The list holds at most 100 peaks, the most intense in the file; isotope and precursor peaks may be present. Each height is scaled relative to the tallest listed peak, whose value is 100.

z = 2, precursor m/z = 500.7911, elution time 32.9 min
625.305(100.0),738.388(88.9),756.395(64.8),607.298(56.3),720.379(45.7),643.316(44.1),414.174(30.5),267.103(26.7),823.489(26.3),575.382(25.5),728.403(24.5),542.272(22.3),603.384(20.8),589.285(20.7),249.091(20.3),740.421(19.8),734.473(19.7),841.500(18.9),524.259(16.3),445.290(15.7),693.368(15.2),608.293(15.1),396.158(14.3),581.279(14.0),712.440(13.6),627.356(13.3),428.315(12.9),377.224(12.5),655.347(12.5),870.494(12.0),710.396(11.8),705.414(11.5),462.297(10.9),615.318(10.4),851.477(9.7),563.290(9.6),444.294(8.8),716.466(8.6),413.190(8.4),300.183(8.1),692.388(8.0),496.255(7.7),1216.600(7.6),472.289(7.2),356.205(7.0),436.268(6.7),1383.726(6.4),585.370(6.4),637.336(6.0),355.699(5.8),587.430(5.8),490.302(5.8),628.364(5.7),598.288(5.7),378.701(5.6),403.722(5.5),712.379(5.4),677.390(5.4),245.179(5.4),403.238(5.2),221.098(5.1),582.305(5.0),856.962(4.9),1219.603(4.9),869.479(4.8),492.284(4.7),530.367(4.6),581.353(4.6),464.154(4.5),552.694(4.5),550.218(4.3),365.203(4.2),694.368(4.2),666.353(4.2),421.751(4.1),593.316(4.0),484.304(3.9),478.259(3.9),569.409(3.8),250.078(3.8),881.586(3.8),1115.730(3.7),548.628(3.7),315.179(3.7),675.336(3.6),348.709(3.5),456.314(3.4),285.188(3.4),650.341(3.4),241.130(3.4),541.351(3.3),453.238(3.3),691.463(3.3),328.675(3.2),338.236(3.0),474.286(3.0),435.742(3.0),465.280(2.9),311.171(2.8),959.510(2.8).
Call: EHFKTILL
Probability correct: 99%
Alternative assignments: none
Chemical formula: C48H77N11O12
Precursor mass error: -7.7 ppm
Intensity explained: 44%
Neutral mass: 999.568 Da
Order not shown by the fragments: none
Ions assigned: y2 245.18, y6 734.47, y7^2 436.27, b2 267.10, b3 414.17, b4 542.27, b5 643.32, b6 756.40, b6^2 378.70, b7 869.48, y6-H2O 716.47, b2-H2O 249.09, b3-H2O 396.16, b4-H2O 524.26, b5-H2O 625.31, b6-H2O 738.39, b7-H2O 851.48, a5 615.32, a6 728.40, precursor-NH3^2 492.28, internal KTIL 456.31, internal FKTI 490.30

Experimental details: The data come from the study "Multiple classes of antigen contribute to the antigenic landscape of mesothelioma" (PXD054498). Taxonomy: Homo sapiens. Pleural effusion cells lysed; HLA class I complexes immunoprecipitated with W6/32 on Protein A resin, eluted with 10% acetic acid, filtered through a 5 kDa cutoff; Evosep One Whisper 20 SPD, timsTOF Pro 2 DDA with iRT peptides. Recorded for this sample: material: pleural effusion cells; clinical group: epithelioid malignant pleural mesothelioma; extract: HLA class I peptides (W6/32 immunoprecipitation). No protease was added before measurement. Spectra were acquired on Bruker Daltonics timsTOF series.